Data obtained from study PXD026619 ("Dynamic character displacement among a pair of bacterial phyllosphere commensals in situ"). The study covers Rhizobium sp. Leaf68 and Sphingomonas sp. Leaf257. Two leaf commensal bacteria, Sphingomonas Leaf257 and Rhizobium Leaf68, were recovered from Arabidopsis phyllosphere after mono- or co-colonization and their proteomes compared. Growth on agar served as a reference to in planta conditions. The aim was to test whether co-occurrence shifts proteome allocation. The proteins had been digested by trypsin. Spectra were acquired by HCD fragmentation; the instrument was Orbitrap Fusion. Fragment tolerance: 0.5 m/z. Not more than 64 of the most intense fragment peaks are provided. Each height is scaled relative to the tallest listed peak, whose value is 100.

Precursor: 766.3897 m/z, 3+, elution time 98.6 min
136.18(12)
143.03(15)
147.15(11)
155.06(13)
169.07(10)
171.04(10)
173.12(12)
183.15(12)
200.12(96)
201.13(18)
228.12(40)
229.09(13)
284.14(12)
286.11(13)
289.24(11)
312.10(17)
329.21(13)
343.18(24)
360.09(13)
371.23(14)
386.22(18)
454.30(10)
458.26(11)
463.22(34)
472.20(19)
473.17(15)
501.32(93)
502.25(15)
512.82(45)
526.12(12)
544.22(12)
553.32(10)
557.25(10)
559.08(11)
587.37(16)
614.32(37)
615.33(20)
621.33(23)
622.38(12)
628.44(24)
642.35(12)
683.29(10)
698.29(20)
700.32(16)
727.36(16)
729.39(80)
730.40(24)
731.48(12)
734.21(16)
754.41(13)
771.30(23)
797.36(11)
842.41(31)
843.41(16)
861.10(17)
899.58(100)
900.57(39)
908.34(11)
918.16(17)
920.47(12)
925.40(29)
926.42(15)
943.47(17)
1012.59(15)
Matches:
* NIDEDLAATVADGLGLDLPDAAK 99%
Modified residues: none | Calculated mass: 2296.1434 Da | Mass error: +1.7 ppm | Matched intensity: 55% | Bonds covered: 16 of 22 | Residues the ladder does not order: N1-I2, A8-T9, D12-G13, G15-L16, P19-D20
Explained peaks: 147.15: y1, 200.12: a2 or y2-H2O, 228.12: b2, 289.24: y3, 343.18: b3, 386.22: y4-H2O or b7^2, 472.20: b4, 501.32: y5, 502.25: y5 M+1, 557.25: b11^2, 587.37: b5, 614.32: y6, 628.44: y13^2, 683.29: b6-NH3, 700.32: b6, 729.39: y7, 730.40: y7 M+1, 771.30: b7, 899.58: y9, 900.57: y9 M+1, 925.40: b9-H2O, 943.47: b9, 1012.59: y10